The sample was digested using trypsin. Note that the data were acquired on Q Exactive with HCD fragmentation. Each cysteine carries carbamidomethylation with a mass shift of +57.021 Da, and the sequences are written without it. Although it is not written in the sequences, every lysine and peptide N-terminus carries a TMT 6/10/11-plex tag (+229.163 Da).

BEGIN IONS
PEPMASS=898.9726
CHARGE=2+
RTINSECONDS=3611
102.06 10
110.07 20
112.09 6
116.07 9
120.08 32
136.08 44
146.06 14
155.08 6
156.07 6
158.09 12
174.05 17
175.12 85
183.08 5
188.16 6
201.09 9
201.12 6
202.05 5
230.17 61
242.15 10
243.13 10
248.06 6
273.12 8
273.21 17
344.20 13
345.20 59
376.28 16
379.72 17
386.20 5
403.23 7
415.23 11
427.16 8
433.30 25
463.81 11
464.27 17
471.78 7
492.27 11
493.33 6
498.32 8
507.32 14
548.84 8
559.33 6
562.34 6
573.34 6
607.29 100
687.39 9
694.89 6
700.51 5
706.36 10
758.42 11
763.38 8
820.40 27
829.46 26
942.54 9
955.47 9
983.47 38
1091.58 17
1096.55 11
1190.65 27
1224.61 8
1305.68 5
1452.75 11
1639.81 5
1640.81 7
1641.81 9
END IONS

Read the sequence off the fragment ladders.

From precursor m/z 898.9726 and charge 2+, the neutral mass comes to 1795.931 Da.

y series, read from the C-terminus, starting from water plus a proton (19.018):
y1 175.12: +156.10 = R
y3 403.23: +228.11 = possibly D + L/I, or E + V, or M + P
y5 573.34: +170.11 = possibly A + V, or G + L/I
y ion 1091.58: +518.24 = a gap of unknown composition
y ion 1190.65: +99.07 = V
y ion 1305.68: +115.03 = tentatively D
y ion 1452.75: +147.07 = F
Beyond the last y ion, up to the whole peptide (MH+): 344.19 = D with the terminal +229.16

In the b series, reading runs from the N-terminus and begins at a proton (1.007):
b1 345.20: +344.19 = D with the terminal +229.16
b2 492.27: +147.07 = F
b3 607.29: +115.02 = tentatively D
b4 706.36: +99.07 = V
b5 763.38: +57.02 = G
b6 820.40: +57.02 = G
b7 983.47: +163.07 = Y
b8 1096.55: +113.08 = L/I
b9 1224.61: +128.06 = Q

Combined: DF[gap 115.02]VGGYLQ[gap 170.11][gap 228.11]R. These steps give only the mass of each gap. Mass does not tell L from I, so L stands for either.

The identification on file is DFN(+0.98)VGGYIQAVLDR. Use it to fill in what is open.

The gap of 115.02 is N(+0.98), calculated 115.027.
The gap of 170.11 is AV, calculated 170.106.
The gap of 228.11 is LD, calculated 228.111.
Calculated mass 1795.931 Da; observed 1795.931 Da.

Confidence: secure, 99%
Peaks accounted for:
mz,ion
112.09,immonium R-NH3
120.08,immonium F
136.08,immonium Y
158.09,y(1)-NH3
175.12,y(1)
230.17,cleaved tag
242.15,int(IQ)
273.12,y(2)-NH3
345.20,b(1)
386.20,y(3)-NH3
403.23,y(3)
464.27,a(2)
492.27,b(2)
573.34,y(5)
607.29,b(3)
706.36,b(4)
763.38,b(5)
820.40,b(6)
955.47,a(7)
983.47,b(7)
1091.58,y(10)
1096.55,b(8)
1190.65,y(11)
1224.61,b(9)
1305.68,y(12)
1452.75,y(13)